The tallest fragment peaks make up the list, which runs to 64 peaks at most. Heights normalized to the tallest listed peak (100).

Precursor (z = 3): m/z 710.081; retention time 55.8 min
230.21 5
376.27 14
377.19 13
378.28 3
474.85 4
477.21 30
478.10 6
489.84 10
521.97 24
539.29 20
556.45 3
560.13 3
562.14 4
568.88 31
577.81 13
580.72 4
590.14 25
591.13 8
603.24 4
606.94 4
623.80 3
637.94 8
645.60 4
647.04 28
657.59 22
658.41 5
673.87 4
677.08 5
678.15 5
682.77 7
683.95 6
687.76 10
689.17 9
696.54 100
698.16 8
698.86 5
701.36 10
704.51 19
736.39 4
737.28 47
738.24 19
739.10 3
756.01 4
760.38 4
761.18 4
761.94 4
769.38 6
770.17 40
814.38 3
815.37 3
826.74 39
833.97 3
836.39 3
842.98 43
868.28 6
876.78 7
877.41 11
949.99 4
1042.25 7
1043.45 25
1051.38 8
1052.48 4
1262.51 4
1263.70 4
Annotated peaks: 376.27 y_1, 477.21 y_2, 737.28 y_4, 836.39 y_5, 1051.38 y_7, 736.39 b_5, 489.84 b_7 2+, 539.29 b_8 2+, 647.04 b_10 2+, 696.54 b_11 2+, 770.17 b_12 2+, 826.74 b_13 2+, 877.41 b_14 2+, 637.94 b_10-H2O 2+, 590.14 y_3 or b_9 2+, 478.10 y_2 isotope, 738.24 y_4 isotope, 1052.48 y_7 isotope
What it could be:
1) [TMT6plex]-NGVHVNQVTNVFITK[TMT6plex], firm
Modifications: a TMT 6/10/11-plex tag on the N-terminus and a TMT 6/10/11-plex tag on K15
Formula: C90[13C]8H160N24[15N]2O26
Calculated monoisotopic mass: 2127.2206 Da
Intensity explained: 52%
Precursor neutral mass: 2127.221 Da
Stretches of unproven order: N1-V5, N6-Q7, T9-N10

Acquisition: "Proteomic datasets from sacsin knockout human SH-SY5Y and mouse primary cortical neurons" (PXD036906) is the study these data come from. Sample source (organism): Mus musculus. Proteins were proteolysed with trypsin. Fragmentation mode: CID. MS2 resolution: low (0.5 m/z tolerance).